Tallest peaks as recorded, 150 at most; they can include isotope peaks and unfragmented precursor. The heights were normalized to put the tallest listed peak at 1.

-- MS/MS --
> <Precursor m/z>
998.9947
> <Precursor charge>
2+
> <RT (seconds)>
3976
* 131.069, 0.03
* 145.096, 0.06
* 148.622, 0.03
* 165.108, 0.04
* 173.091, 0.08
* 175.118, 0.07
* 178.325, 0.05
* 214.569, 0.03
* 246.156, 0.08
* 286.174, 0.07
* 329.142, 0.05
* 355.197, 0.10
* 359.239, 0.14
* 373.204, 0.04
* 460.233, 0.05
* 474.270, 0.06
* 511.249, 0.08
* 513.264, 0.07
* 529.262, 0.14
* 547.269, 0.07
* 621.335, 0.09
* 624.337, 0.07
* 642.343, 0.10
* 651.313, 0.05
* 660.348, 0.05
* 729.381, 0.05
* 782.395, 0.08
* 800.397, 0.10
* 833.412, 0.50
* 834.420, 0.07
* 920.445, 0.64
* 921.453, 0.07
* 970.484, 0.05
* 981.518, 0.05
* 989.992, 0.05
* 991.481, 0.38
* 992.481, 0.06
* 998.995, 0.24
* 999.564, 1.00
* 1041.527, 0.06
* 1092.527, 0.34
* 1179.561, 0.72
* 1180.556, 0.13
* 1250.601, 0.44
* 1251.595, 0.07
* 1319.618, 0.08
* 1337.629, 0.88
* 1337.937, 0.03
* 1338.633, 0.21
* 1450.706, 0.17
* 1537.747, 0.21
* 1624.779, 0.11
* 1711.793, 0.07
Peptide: TALSSSLSASTASPDFDIAR
How sure: very high, 99%
Calculated mass: 1995.9749 Da
Precursor error: -0.0 ppm
Backbone bonds with an ion: 17 of 19
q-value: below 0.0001
From protein: BY PROTMAP: gi|472587693|gb|EMS25189.1| DNA polymerase phi subunit [Rhodosporidium toruloides NP11] gi|647398750|emb|CDR42965.1| RHTO0S07e05952g1_1 [Rhodosporidium toruloides] (FGENESH: predicted gene_7.177, A0A0K3CL55)
Residues: 1099-1118
Observed mass: 1995.975 Da
Identified fragments: y1 at 175.118 | y2 at 246.156 | y3 at 359.239 | y4 at 474.270 | y5 at 621.335 | y7 at 833.412 | y8 at 920.445 | y9 at 991.481 | y10 at 1092.527 | y11 at 1179.561 | y12 at 1250.601 | y13 at 1337.629 | y14 at 1450.706 | y15 at 1537.747 | y16 at 1624.779 | y17 at 1711.793 | b2 at 173.091 | b3 at 286.174 | b4 at 373.204 | b5 at 460.233 | b6 at 547.269 | b7 at 660.348 | y13-18 at 1319.618 | b4-18 at 355.197 | b6-18 at 529.262 | b7-18 at 642.343 | b8-18 at 729.381 | a2 at 145.096 | precursor-18^2+ at 989.992 | precursor^2+ at 998.995 | y7 isotope at 834.420 | y8 isotope at 921.453 | y9 isotope at 992.481 | y11 isotope at 1180.556 | y12 isotope at 1251.595 | y13 isotope at 1338.633

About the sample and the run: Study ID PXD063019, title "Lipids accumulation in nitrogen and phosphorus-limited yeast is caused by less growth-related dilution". The study covers Yarrowia lipolytica and Rhodotorula toruloides. Conditions of this sample: strain: IFO0880; material: cells; method: label-free data-dependent acquisition, Orbitrap Fusion Lumos. Proteolysis was carried out with trypsin. Fragmentation mode: HCD.